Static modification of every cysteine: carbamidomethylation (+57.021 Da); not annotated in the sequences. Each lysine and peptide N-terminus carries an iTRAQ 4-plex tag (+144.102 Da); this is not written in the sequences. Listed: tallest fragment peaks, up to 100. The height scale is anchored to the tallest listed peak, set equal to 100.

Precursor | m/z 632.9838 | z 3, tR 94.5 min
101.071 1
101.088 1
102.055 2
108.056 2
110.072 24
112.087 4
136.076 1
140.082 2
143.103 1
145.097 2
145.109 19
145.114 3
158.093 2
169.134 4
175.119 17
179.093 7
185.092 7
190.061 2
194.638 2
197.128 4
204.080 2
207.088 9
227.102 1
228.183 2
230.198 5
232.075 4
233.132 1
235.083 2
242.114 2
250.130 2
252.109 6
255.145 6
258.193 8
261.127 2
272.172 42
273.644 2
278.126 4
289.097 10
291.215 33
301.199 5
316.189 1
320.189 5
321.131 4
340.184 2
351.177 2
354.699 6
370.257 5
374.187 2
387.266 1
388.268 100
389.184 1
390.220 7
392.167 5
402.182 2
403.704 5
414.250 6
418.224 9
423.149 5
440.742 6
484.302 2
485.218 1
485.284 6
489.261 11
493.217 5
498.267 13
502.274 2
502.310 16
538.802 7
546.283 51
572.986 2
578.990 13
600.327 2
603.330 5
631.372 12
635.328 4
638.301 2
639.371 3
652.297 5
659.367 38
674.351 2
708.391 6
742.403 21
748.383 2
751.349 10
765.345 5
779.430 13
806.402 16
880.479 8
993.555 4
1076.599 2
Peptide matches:
1) LCAGIM(+15.99)ITAS(+79.97)HNPK (prob. 0.99)
Formula: C72[13C]6H134N21[15N]2O25PS2
Precursor mass error: +2.8 ppm
Bond coverage: 10 of 13
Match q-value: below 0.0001
Protein: Phosphopentomutase (Pgm2, Q7TSV4)
Position in protein: 164-177
Precursor neutral mass: 1895.930 Da
Order taken from the database: I7-S10
Matched peaks: 110.072 [immonium H]; 145.109 [intact tag]; 194.638 [y2²⁺]; 204.080 [int CA-CO]; 230.198 [a1]; 232.075 [int CA]; 233.132 [int IM(+15.99)-CO]; 252.109 [int HN]; 258.193 [b1]; 261.127 [int IM(+15.99)]; 289.097 [int CAG]; 291.215 [y1]; 320.189 [y4²⁺]; 354.699 [y5-H3PO4²⁺]; 370.257 [y2-H2O]; 388.268 [y2]; 389.184 [int AGIM(+15.99)]; 390.220 [y6-H3PO4²⁺]; 402.182 [int CAGI]; 418.224 [b2]; 440.742 [y7-H3PO4²⁺]; 484.302 [y3-H2O]; 485.284 [y3-NH3]; 489.261 [b3]; 502.310 [y3]; 546.283 [b4]; 600.327 [p-H3PO4³⁺]; 631.372 [a5]; 639.371 [y4]; 659.367 [b5]; 708.391 [y5-H3PO4]; 742.403 [b6-CH4SO]; 779.430 [y6-H3PO4]; 806.402 [b6]; 880.479 [y7-H3PO4]; 993.555 [y8-H3PO4]

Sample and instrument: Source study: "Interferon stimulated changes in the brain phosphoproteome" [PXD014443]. The origin of the sample is Mus musculus. Experimental condition: material: primary astrocytes; extract: singly phosphorylated peptides; fraction: 2. Digestion protease: trypsin. Measured on Q Exactive.